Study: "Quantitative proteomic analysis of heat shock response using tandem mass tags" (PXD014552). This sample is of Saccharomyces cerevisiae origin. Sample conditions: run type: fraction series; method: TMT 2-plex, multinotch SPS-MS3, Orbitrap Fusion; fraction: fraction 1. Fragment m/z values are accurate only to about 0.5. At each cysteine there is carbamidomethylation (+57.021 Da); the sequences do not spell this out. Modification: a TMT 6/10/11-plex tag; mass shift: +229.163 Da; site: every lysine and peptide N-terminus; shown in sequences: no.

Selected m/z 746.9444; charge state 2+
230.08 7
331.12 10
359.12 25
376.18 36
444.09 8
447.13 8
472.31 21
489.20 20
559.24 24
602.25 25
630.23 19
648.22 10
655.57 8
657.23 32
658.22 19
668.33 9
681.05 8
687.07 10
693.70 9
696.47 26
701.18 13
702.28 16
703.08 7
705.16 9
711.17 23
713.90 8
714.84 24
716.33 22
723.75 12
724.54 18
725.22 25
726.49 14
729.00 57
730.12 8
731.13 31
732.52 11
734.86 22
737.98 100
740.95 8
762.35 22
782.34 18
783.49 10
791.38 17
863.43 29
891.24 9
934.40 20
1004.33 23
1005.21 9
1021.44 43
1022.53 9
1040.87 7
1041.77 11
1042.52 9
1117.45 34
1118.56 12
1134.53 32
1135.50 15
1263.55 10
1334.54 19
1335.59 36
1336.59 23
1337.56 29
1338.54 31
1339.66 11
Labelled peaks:
737.98 → prec-H2O 2+
1021.44 → y7
376.18 → y1
1117.45 → b8
1134.53 → y8
863.43 → y5
359.12 → b1
602.25 → y3
559.24 → b3
1004.33 → b7
762.35 → y4
472.31 → b2
489.20 → y2
934.40 → y6
630.23 → b4
1135.50 → y8 isotope
1118.56 → b8 isotope
331.12 → a1
891.24 → b6
1022.53 → y7 isotope
1005.21 → b7 isotope
444.09 → a2
Candidate: ELSATCLLK, near certain, 99%
PTMs: only the fixed ones; Error: +0.4 ppm; Intensity explained: 43%; Protein's organism: Saccharomyces cerevisiae; Neutral mass: 1491.874 Da; Order taken from the database: none